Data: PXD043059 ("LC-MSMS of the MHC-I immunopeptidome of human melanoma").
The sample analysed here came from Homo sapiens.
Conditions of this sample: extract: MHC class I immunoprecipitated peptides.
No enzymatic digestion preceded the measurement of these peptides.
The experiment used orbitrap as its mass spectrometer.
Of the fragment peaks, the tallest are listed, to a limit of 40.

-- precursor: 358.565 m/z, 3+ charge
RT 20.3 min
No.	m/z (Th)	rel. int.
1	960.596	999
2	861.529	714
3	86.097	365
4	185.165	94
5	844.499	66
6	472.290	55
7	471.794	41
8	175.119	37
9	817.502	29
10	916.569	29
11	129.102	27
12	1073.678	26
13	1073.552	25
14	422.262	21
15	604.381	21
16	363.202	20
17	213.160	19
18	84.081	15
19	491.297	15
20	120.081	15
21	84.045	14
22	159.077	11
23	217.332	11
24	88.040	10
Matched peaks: 84.081 imm. K-NH3 | 86.097 imm. L/I | 175.119 y1 | 185.165 a2 | 213.160 b2 | 363.202 y3 | 422.262 y7-H2O++ | 471.794 y8-H2O++ | 472.290 y8-NH3++ | 491.297 y4 | 604.381 y5 | 844.499 y7-NH3 | 861.529 y7 | 960.596 y8 | 1073.678 parent
Peptide: IVTRIKSTR [firm]
Molecular formula: C46H88N16O13
Calculated monoisotopic mass: 1072.6717 Da
Matched intensity: 94%
Cleavages seen: 6 of 8